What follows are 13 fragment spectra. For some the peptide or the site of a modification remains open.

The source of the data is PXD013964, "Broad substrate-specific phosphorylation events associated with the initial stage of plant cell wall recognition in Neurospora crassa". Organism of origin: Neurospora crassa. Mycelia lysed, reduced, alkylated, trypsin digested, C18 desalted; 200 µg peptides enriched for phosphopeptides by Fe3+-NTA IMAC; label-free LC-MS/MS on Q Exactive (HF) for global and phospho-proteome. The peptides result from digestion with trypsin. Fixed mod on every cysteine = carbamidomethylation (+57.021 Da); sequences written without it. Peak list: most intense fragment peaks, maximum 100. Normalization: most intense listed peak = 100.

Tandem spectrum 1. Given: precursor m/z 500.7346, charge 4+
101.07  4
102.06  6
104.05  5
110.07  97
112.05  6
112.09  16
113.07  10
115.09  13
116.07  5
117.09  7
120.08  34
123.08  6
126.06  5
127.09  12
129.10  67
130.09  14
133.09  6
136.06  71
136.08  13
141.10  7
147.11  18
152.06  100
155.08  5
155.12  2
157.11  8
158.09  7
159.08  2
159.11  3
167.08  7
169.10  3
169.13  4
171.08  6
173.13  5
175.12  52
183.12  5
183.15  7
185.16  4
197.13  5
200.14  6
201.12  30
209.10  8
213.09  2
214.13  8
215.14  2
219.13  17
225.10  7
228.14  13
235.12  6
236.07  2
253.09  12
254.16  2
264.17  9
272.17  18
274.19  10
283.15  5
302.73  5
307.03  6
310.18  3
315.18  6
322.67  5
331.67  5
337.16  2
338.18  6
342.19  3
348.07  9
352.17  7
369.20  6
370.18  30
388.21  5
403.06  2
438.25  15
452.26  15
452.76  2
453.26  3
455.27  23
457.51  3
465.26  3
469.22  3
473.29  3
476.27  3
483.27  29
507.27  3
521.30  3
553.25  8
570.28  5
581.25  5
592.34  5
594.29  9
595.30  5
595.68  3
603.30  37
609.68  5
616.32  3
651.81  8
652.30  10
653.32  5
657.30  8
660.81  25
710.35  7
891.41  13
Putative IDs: {"RGS[Phospho]SIVDGTRPHSTMYR": 0.80, "RGSS[Phospho]IVDGTRPHSTMYR": 0.20}
Same sequence; the site is what is uncertain.
Peak annotations (first sequence): 110.07: Imm-H | 175.12: y1 | 603.30: y10^2 | 370.18: b4-98 | 483.27: b5-98 | 660.81: y11^2 | 112.09: Imm-R-17 | 136.08: Imm-Y | 891.41: y7 | 652.30: y11-17^2 | 594.29: y10-18^2 | 657.30: y5 | 157.11: y1-18 | 553.25: y4-17 | 651.81: y11-18^2 | 214.13: b2 | 710.35: y12^2 | 158.09: y1-17 | 338.18: y2 | 315.18: int(GTR) | 570.28: y4 | 581.25: b5 | 104.05: Imm-M | 283.15: b3-98 | 469.22: y3

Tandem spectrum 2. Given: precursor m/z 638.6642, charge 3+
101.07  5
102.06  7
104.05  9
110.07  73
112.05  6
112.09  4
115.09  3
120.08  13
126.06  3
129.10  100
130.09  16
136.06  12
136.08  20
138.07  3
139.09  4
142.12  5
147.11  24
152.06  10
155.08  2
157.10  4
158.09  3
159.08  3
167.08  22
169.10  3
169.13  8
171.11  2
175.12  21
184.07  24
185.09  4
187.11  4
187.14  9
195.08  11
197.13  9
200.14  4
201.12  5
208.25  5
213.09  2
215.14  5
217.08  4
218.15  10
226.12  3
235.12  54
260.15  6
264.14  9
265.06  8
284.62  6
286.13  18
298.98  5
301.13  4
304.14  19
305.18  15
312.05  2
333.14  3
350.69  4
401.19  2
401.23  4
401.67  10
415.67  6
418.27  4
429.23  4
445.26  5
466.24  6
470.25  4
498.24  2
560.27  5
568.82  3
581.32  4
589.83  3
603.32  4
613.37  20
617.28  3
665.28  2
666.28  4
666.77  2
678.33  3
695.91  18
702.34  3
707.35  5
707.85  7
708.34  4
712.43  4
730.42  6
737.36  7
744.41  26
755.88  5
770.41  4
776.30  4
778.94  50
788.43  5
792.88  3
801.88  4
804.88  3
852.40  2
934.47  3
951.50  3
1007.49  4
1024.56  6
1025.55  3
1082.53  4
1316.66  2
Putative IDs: {"MKPS[Phospho]PIRPVAGPGSGVQR": 0.90}
Monoisotopic mass: 1912.9707 Da
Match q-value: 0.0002
Order not fixed by the main ion series: M1-S4, P5-R7, P8-G11, G13-Q17
Peak annotations: 778.94: y16-98^2 | 175.12: y1 | 695.91: y14^2 | 104.05: Imm-M | 730.42: y15-98^2 | 1024.56: y11 | 445.26: b8-98^2 | 101.07: Imm-Q | 112.09: Imm-R-17 | 603.32: y6 | 350.69: y7^2 | 158.09: y1-17

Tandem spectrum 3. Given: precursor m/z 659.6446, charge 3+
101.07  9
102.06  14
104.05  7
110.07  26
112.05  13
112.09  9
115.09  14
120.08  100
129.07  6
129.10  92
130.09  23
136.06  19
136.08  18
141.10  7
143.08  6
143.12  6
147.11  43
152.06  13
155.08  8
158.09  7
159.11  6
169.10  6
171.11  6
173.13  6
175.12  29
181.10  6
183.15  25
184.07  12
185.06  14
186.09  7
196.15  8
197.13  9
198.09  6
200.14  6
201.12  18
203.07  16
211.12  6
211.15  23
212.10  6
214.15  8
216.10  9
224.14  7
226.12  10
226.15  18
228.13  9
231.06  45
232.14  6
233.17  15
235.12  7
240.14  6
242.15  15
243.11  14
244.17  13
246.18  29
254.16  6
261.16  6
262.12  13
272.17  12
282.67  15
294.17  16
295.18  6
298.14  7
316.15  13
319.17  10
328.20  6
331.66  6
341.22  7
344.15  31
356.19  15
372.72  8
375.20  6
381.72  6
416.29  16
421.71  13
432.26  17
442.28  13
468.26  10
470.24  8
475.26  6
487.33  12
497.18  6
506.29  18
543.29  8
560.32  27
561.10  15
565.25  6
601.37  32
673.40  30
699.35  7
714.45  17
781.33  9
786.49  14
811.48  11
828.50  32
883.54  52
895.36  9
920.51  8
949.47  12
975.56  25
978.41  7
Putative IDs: {"RHS[Phospho]SDSENTPLIQLSGR": 0.45, "RHSS[Phospho]DSENTPLIQLSGR": 0.30, "RHSSDS[Phospho]ENTPLIQLSGR": 0.20}
Same sequence; the site is what is uncertain.
Peak annotations (first sequence): 883.54: y8 | 673.40: y6 | 175.12: y1 | 560.32: y5 | 110.07: Imm-H | 432.26: y4 | 294.17: b2 | 102.06: Imm-E | 786.49: y7 | 442.28: y8^2 | 319.17: y3 | 112.09: Imm-R-17 | 895.36: b8-98 | 101.07: Imm-Q | 781.33: b7-98 | 543.29: y5-17 | 158.09: y1-17 | 565.25: b5-98 | 497.18: b8^2 | 232.14: y2 | 328.20: y6-18^2

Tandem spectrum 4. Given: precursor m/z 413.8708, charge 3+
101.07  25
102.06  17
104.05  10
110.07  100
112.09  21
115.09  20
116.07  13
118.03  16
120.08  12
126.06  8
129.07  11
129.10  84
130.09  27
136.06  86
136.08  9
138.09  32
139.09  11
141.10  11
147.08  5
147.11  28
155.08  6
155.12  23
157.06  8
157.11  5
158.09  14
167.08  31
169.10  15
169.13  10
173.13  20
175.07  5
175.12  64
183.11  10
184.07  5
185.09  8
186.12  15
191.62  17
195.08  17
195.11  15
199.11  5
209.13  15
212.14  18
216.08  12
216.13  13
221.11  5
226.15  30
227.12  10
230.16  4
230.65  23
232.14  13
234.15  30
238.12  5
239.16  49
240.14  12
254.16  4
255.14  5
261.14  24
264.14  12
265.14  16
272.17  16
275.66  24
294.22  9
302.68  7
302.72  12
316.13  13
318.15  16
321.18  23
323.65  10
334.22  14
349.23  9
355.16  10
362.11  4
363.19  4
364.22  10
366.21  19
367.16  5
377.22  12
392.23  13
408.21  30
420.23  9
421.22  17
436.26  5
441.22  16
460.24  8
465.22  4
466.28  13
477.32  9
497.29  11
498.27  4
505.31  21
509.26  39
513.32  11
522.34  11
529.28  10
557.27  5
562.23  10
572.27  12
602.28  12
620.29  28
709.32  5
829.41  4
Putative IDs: {"KPPS[Phospho]IQTSSSK": 0.99}
Monoisotopic mass: 1238.5908 Da
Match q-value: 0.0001
Order not fixed by the main ion series: K1-P2, P3-Q6
Peak annotations: 129.10: y1-18 | 509.26: y5 | 226.15: b2 | 408.21: y4 | 234.15: y2 | 620.29: y6-17 | 147.11: y1 | 130.09: y1-17 | 101.07: Imm-Q | 321.18: y3 | 505.31: b5-98 | 209.13: b2-17 | 216.13: y2-18 | 392.23: b4-98 | 498.27: b10-98^2

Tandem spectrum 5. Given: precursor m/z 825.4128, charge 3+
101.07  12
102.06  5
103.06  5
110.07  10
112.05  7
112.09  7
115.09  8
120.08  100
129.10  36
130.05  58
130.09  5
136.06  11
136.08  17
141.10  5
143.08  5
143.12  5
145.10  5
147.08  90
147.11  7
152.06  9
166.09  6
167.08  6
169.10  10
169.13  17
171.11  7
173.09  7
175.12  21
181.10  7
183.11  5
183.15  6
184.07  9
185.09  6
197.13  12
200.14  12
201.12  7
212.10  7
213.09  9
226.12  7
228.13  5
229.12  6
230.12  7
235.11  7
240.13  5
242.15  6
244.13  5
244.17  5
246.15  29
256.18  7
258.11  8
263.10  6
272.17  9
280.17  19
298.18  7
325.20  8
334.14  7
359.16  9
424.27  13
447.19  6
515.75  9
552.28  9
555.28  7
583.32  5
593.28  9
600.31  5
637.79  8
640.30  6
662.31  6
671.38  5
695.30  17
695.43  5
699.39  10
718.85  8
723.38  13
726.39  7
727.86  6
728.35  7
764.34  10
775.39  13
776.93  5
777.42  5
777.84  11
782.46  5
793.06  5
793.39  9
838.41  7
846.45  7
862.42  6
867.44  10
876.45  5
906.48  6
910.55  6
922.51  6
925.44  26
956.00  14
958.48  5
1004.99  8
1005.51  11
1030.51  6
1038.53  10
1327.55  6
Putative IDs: {"SSTPTTLGVIQT[Phospho]GLLSDYNGITR": 0.30, "SST[Phospho]PTTLGVIQTGLLSDYNGITR": 0.10, "S[Phospho]STPTTLGVIQTGLLSDYNGITR": 0.10}
Same sequence; the site is what is uncertain.
Peak annotations (first sequence): 147.08: a2 | 925.44: y8 | 175.12: y1 | 136.08: Imm-Y | 723.38: y6 | 101.07: Imm-Q | 1038.53: y9 | 258.11: b3-18 | 838.41: y7 | 112.09: Imm-R-17

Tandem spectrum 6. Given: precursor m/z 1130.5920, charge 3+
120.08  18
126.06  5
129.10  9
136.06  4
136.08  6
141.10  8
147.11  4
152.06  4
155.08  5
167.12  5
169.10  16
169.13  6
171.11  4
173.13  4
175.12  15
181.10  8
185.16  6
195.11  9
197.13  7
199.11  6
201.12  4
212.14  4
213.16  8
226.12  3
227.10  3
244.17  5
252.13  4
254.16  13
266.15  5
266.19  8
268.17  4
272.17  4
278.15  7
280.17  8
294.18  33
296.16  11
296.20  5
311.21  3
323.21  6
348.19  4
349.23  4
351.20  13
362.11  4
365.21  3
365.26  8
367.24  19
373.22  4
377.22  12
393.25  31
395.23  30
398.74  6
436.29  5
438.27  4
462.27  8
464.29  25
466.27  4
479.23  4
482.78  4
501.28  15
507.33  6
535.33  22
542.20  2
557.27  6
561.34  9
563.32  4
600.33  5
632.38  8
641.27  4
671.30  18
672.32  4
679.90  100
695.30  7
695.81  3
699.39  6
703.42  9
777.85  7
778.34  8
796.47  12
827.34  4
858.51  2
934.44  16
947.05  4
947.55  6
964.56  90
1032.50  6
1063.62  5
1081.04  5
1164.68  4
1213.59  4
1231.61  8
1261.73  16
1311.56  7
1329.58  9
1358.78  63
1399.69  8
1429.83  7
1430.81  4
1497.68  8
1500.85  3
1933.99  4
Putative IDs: {"RPSSENPPS[Phospho]PTVPAPPVVAAPPTVPAPVVPASAR": 0.85}
Monoisotopic mass: 3388.7544 Da
Order not fixed by the main ion series: R1-P2, S3-E5, P7-V12, P13-A14, P15-V18, P25-A26, P27-V29, P30-A33
Peak annotations: 679.90: y14^2 | 964.56: y10 | 1358.78: y14 | 294.18: int(PPV) | 393.25: int(PPVV) | 395.23: int(PTVP) | 464.29: int(PPVVA) | 535.33: int(PPVVAA) | 367.24: int(PVVA) | 671.30: b6 | 934.44: b9-98 | 1261.73: y13 | 169.10: int(PA) | 175.12: y1 | 501.28: y5 | 254.16: b2 | 796.47: y8 | 296.16: int(PPT) | 1329.58: b12 | 195.11: int(PP) | 561.34: int(PAPPVV) | 181.10: int(PT-18) | 1231.61: b12-98 | 1399.69: b14-98 | 1497.68: b14 | 141.10: int(PA-28) | 278.15: int(PPT-18) | 197.13: int(VP) | 1311.56: b12-18 | 1429.83: y15 | 398.74: y8^2 | 947.55: y20^2 M+1 | 169.13: int(VP-28) | 199.11: int(PT) | 557.27: b5 | 266.15: int(PAP) | 296.20: int(PVV) | 167.12: int(PP-28) | 1063.62: y11 | 1213.59: b24^2 | 171.11: int(VA) | 563.32: int(PTVPAP) | 1164.68: y12 | 201.12: int(TV) | 482.78: y10^2 | 173.13: int(TV-28) | 947.05: y20^2 | 466.27: int(PTVPA) | 268.17: int(VPA) | 362.11: int(PPS[Phospho]) | 1933.99: b20-98 | 438.27: int(PVVAA) | 1500.85: y16

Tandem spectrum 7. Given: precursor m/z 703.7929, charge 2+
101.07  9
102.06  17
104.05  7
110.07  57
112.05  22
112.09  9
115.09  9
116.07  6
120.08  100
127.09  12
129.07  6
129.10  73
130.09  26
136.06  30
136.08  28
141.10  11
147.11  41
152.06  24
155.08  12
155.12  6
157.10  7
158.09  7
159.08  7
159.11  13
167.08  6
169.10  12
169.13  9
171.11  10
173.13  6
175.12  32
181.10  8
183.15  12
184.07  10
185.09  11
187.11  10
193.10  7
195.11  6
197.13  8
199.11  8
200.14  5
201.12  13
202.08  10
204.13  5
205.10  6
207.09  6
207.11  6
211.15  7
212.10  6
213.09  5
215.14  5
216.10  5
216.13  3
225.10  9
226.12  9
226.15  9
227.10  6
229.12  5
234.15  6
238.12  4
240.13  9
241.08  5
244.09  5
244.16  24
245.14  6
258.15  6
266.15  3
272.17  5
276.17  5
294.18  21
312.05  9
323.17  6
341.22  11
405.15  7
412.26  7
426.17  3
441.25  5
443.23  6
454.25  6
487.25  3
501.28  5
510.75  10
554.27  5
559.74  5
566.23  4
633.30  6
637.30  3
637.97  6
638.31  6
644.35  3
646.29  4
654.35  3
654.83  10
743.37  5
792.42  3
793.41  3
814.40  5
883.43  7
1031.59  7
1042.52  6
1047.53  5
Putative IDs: {"NSSHS[Phospho]ATNSFFK": 0.99}
Monoisotopic mass: 1405.5664 Da
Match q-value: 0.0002
Order not fixed by the main ion series: N1-S2, T7-S9
Peak annotations: 120.08: Imm-F | 129.10: y1-18 | 110.07: Imm-H | 147.11: y1 | 130.09: y1-17 | 294.18: y2 | 202.08: b2 | 184.07: b2-18 | 510.75: y9-98^2 | 883.43: y8-98 | 554.27: y10-98^2 | 743.37: y6 | 814.40: y7 | 559.74: y9^2 | 276.17: y2-18 | 441.25: y3 | 566.23: b6-98 | 426.17: b4

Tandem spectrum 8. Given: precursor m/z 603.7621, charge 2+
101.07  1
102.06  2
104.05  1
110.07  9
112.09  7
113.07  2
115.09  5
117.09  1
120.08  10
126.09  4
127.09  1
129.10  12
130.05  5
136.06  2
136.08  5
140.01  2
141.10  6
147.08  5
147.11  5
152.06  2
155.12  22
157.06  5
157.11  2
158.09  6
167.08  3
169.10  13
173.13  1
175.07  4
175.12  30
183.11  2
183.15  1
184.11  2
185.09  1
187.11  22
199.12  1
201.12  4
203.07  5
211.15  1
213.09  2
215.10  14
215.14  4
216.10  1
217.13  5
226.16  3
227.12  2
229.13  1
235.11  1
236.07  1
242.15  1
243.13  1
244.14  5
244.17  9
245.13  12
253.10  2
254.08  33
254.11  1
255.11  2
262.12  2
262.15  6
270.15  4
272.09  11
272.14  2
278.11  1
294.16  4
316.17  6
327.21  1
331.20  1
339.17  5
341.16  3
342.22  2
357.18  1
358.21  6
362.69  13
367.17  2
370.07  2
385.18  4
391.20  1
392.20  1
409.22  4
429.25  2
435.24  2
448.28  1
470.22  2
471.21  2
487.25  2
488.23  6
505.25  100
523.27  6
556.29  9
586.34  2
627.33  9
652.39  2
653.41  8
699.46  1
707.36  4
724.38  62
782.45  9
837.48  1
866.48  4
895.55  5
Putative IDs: {"DSS[Phospho]IPAFFSR": 0.90, "DS[Phospho]SIPAFFSR": 0.10}
Same sequence; the site is what is uncertain.
Monoisotopic mass: 1205.5118 Da
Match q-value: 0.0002
Order not fixed by the main ion series: D1-S2
Peak annotations (first sequence): 724.38: y6 | 175.12: y1 | 362.69: y6^2 | 245.13: y2-17 | 272.09: b3-98 | 120.08: Imm-F | 556.29: y4 | 627.33: y5 | 112.09: Imm-R-17 | 316.17: int(PAF) | 158.09: y1-17 | 262.15: y2 | 244.14: y2-18 | 203.07: b2 | 409.22: y3 | 385.18: b4-98 | 175.07: a2 | 707.36: y6-17 | 429.25: int(IPAF) | 370.07: b3 | 157.11: y1-18 | 392.20: y3-17 | 837.48: y7

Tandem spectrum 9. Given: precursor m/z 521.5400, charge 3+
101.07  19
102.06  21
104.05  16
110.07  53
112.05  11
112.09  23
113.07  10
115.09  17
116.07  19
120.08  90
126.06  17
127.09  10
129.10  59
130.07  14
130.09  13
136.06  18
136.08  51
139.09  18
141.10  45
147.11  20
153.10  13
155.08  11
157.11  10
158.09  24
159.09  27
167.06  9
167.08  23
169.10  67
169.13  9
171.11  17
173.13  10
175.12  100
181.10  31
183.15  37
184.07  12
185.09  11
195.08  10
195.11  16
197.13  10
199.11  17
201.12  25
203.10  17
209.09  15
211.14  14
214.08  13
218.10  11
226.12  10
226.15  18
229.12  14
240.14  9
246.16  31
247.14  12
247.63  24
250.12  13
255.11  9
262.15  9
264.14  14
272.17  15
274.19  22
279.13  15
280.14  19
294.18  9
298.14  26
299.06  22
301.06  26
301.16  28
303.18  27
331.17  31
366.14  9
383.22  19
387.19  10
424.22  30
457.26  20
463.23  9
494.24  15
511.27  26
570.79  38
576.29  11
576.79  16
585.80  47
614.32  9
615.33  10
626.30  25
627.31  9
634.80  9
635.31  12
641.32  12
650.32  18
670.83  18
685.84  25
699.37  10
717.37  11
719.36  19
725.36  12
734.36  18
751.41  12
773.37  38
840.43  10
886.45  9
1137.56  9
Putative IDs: {"SGS[Phospho]ST[Phospho]PIFDQHAR": 0.25, "S[Phospho]GSST[Phospho]PIFDQHAR": 0.20, "SGS[Phospho]S[Phospho]TPIFDQHAR": 0.20, "SGSS[Phospho]T[Phospho]PIFDQHAR": 0.15}
Same sequence; the site is what is uncertain.
Peak annotations (first sequence): 175.12: y1 | 120.08: Imm-F | 110.07: Imm-H | 773.37: y6 | 246.16: y2 | 511.27: y4 | 626.30: y5 | 158.09: y1-17 | 247.63: y4-17^2 | 112.09: Imm-R-17 | 383.22: y3 | 101.07: Imm-Q | 494.24: y4-17 | 214.08: b3-98 | 157.11: y1-18 | 387.19: y6^2 | 886.45: y7

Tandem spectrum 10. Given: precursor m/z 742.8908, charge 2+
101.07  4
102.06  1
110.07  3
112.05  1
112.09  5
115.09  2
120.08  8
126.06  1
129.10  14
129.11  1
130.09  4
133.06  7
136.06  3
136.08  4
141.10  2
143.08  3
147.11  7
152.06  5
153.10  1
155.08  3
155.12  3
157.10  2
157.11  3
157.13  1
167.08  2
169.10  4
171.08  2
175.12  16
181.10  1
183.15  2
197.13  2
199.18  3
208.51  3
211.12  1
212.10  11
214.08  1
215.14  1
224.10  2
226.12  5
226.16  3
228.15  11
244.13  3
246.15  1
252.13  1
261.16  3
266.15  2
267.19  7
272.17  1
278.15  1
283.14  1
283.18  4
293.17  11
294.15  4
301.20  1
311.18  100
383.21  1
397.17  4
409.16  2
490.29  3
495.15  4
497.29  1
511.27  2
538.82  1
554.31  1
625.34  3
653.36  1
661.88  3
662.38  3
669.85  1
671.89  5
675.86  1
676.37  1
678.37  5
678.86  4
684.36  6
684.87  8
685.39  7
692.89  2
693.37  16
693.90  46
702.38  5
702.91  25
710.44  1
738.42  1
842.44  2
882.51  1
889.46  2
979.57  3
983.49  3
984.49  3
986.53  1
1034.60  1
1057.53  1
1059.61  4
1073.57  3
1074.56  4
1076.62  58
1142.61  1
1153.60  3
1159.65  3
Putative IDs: {"RAT[Phospho]PPPAQGVAALR": 0.90}
Monoisotopic mass: 1483.7661 Da
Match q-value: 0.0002
Order not fixed by the main ion series: R1-A2, P6-L13
Peak annotations: 311.18: b3-98 | 1076.62: y11 | 693.90: prec-98^2 | 175.12: y1 | 129.10: int(GV-28) | 228.15: b2 | 112.09: Imm-R-17 | 169.10: int(PA) | 1059.61: y11-17 | 101.07: Imm-Q | 157.11: y1-18 | 979.57: y10 | 490.29: y10^2 | 1159.65: y12-98 | 143.08: int(AA) | 115.09: int(AA-28) | 141.10: int(PA-28) | 409.16: b3 | 157.10: int(GV) | 538.82: y11^2 | 211.12: b2-17 | 882.51: y9 | 129.11: a1

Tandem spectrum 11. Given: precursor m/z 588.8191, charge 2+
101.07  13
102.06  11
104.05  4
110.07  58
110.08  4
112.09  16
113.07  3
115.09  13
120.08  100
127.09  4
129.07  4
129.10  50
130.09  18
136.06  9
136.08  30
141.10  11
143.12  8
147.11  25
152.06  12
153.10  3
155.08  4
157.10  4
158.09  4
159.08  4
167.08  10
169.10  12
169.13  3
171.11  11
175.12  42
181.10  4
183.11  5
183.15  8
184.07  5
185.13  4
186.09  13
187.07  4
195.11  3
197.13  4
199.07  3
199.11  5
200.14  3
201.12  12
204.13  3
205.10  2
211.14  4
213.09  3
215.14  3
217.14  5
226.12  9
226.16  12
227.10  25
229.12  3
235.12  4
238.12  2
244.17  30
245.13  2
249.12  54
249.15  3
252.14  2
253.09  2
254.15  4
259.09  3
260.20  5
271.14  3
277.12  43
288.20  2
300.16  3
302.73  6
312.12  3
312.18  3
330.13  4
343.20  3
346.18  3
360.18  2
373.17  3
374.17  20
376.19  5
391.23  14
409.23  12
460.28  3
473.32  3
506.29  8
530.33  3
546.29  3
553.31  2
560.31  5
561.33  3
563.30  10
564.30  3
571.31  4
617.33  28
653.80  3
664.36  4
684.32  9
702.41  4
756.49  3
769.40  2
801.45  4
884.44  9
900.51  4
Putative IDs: {"FEVALPEFPK": 0.99}
Monoisotopic mass: 1175.6227 Da
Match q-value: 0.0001
Order not fixed by the main ion series: F1-E2, A4-L5, P6-E7
Peak annotations: 120.08: Imm-F | 249.12: a2 | 129.10: y1-18 | 277.12: b2 | 244.17: y2 | 617.33: y5 | 147.11: y1 | 374.17: int(PEF) | 130.09: y1-17 | 391.23: y3 | 226.16: y2-18 | 102.06: Imm-E | 506.29: y9-18^2 | 560.31: b5 | 376.19: b3 | 801.45: y7 | 900.51: y8 | 300.16: y5-18^2

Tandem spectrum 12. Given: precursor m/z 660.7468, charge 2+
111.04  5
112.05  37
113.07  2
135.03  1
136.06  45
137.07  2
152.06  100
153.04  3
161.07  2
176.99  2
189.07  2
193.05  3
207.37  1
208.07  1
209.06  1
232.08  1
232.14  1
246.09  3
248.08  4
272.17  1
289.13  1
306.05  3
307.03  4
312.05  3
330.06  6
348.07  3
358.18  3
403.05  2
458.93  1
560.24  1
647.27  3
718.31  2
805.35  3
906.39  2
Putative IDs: {"GMGATSASSDGS[Phospho]GR": 0.55, "GMGATSASS[Phospho]DGSGR": 0.20, "GMGATSAS[Phospho]SDGSGR": 0.10}
Same sequence; the site is what is uncertain.
Peak annotations (first sequence): 358.18: y4-98 | 246.09: b3 | 647.27: y7-98 | 805.35: y9-98 | 906.39: y10-98 | 161.07: a2 | 718.31: y8-98 | 189.07: b2 | 560.24: y6-98 | 232.14: y2

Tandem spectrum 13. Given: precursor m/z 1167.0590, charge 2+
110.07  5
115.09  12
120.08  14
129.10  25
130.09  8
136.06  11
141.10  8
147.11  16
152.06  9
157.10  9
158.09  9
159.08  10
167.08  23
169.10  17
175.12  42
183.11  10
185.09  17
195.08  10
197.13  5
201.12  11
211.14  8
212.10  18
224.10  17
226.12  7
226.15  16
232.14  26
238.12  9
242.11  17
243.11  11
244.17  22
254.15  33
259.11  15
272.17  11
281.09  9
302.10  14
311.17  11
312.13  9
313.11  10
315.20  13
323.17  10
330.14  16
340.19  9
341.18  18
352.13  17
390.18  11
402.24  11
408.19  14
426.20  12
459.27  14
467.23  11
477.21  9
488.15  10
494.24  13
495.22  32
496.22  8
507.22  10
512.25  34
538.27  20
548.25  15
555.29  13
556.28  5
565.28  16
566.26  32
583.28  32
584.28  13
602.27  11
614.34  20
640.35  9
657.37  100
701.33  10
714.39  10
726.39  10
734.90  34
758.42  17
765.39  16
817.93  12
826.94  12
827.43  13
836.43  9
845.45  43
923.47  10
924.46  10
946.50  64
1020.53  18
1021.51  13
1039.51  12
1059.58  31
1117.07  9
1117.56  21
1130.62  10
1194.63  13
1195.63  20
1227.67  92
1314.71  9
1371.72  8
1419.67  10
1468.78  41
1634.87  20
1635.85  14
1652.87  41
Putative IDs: {"S[Phospho]LASNGAPSPGSPALTSTPTGGLGR": 0.65, "SLAS[Phospho]NGAPSPGSPALTSTPTGGLGR": 0.30}
Same sequence; the site is what is uncertain.
Peak annotations (first sequence): 657.37: y7 | 1227.67: y13 | 946.50: y10 | 845.45: y9 | 175.12: y1 | 1652.87: y18 | 1468.78: y16 | 512.25: b6-98 | 734.90: y16^2 | 254.15: b3-98 | 583.28: b7-98 | 1059.58: y11 | 232.14: y2 | 167.08: int(PS-18) | 614.34: y13^2 | 1634.87: y18-18 | 341.18: b4-98 | 242.11: int(SPG) | 758.42: y8 | 169.10: int(AP) | 224.10: int(SPG-18) | 352.13: b3 | 185.09: int(PS) | 330.14: int(ASNG) | 259.11: int(SNG) | 459.27: y5 | 1635.85: y18-17 | 827.43: y9-18 | 817.93: y18-18^2 | 426.20: int(PSPGS) | 826.94: y18^2 | 402.24: y4 | 243.11: int(NGA) | 183.11: b2-98 | 726.39: y16-17^2 | 159.08: int(AS) | 1130.62: y12 | 1314.71: y14 | 157.10: int(PS-28) | 640.35: y7-17 | 281.09: b2 | 158.09: y1-17 | 1371.72: y15 | 141.10: int(AP-28) | 226.12: int(GAP)